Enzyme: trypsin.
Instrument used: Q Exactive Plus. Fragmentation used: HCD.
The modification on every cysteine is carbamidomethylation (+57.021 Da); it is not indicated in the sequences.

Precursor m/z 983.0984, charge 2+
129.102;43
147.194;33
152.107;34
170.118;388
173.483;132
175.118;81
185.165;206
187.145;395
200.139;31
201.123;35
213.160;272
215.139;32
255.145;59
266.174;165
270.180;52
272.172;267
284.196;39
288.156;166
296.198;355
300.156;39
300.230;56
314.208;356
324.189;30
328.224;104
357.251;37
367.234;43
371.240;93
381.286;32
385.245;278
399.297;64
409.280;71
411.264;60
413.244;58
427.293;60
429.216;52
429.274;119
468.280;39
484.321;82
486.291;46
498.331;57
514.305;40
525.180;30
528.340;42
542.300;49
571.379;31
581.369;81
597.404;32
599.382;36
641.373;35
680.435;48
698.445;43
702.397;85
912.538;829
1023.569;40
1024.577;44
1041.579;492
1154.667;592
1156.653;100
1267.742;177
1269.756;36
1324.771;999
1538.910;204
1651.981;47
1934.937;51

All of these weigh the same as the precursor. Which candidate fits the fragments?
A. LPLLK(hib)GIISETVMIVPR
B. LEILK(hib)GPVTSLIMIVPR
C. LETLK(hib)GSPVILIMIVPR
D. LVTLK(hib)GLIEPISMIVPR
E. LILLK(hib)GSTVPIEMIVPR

D fits best. Matched b and y ions per candidate: 4 for A, 4 for B, 4 for C, 16 for D and 5 for E.

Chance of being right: 90%
Labelled peaks: 175.118 y_1 | 185.165 a_2 | 187.145 int TL-CO | 201.123 int VT | 213.160 b_2 | 215.139 int TL | 255.145 y_2-NH3 | 272.172 y_2 | 284.196 int GLI | 296.198 b_3-H2O | 300.230 int LK(hib)-CO | 314.208 b_3 | 328.224 int LK(hib) | 371.240 y_3 | 385.245 int LK(hib)G | 399.297 a_4 | 409.280 b_4-H2O | 411.264 int TLK(hib)-H2O | 427.293 b_4 | 429.216 int PISM | 429.274 int TLK(hib) | 484.321 y_4 | 486.291 int TLK(hib)G | 498.331 int LK(hib)GL | 528.340 int VTLK(hib) | 542.300 int PISMI | 641.373 int PISMIV | 680.435 b_6-H2O | 698.445 b_6 | 702.397 y_6 | 912.538 y_8 | 1023.569 y_9-H2O | 1024.577 y_9-H2O isotope | 1041.579 y_9 | 1154.667 y_10 | 1267.742 y_11 | 1324.771 y_12 | 1538.910 y_13 | 1651.981 y_14